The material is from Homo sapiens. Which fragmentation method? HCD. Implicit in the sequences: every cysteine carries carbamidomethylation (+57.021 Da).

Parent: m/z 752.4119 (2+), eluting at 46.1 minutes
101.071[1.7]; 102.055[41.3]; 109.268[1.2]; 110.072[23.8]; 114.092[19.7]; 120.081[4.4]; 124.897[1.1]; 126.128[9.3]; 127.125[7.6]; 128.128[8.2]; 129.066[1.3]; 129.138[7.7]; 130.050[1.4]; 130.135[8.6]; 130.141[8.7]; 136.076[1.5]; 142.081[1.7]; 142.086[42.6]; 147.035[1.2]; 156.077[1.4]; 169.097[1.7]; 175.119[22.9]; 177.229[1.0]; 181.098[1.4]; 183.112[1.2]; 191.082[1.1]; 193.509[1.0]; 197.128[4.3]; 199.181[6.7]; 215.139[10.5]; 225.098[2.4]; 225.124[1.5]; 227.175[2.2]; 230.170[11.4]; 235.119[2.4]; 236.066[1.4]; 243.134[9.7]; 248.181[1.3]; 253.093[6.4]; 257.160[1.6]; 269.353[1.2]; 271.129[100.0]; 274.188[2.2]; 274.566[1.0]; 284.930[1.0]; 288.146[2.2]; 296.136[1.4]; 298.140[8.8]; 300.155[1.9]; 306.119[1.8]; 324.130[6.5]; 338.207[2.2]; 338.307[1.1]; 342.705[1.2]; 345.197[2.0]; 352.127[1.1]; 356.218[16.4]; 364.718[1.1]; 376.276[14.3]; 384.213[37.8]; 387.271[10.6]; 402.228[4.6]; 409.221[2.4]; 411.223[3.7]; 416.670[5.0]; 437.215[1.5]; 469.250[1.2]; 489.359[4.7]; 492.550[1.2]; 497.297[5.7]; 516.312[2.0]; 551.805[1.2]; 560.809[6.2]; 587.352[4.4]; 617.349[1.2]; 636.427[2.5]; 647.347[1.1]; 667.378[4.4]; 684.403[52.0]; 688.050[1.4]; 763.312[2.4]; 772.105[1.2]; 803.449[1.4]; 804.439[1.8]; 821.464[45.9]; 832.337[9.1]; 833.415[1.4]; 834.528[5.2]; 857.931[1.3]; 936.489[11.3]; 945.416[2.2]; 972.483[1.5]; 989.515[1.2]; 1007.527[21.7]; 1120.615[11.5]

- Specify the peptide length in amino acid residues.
  It contains 13 residues.

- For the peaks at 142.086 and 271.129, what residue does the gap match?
  Taking the difference yields 129.043, in agreement with glutamate (E), residue mass 129.043.

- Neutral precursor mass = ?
  M = (m/z − 1.00728) × 2 = 1502.809 Da.

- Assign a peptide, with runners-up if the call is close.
  (ac)-VEIIADHPAELVR
Est. probability: 99%

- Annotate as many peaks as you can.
  175.119 [y1], 274.188 [y2], 387.271 [y3], 516.312 [y4], 587.352 [y5], 684.403 [y6], 342.705 [y6^2], 821.464 [y7], 936.489 [y8], 1007.527 [y9], 1120.615 [y10], 560.809 [y10^2], 617.349 [y11^2], 142.086 [b1], 271.129 [b2], 384.213 [b3], 497.297 [b4], 257.160 [y2-17], 667.378 [y6-17], 803.449 [y7-18], 804.439 [y7-17], 402.228 [y7-18^2], 989.515 [y9-18], 551.805 [y10-18^2], 114.092 [a1], 243.134 [a2], 356.218 [a3], 169.097 [int(PA)], 199.181 [int(II-28)], 225.098 [int(DH-28)], 227.175 [int(II)], 235.119 [int(HP)], 253.093 [int(DH)], 298.140 [int(PAE)], 300.155 [int(IAD)], 324.130 [int(ADH)], 411.223 [int(PAEL)], 437.215 [int(IADH)], 102.055 [immonium E], 110.072 [immonium H]